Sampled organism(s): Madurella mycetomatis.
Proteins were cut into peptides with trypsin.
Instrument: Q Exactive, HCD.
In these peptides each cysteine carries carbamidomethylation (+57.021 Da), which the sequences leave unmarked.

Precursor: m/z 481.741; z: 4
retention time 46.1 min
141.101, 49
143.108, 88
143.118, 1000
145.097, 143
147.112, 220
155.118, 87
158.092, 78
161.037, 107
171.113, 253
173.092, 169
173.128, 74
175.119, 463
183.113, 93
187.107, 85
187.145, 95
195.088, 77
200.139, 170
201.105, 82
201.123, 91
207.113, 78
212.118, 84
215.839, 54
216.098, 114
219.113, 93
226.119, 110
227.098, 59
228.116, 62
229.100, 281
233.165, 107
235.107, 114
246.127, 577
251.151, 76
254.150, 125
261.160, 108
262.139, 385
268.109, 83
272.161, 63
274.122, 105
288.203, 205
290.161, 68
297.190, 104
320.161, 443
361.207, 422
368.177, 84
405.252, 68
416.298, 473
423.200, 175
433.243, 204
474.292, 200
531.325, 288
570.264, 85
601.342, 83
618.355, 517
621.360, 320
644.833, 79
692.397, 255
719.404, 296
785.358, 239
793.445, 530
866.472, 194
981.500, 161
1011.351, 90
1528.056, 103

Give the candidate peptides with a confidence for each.
#1 CLTNFHGLDFTSDKLR: 0.99

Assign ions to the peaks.
158.092: y1-NH3; 175.119: y1; 200.139: y3-NH3++; 246.127: a2; 274.122: b2; 288.203: y2; 416.298: y3; 423.200: internal HGLD; 531.325: y4; 618.355: y5; 644.833: y11++; 719.404: y6; 866.472: y7; 981.500: y8

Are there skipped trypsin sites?
The count is 1, after K14.

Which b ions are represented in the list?
b2.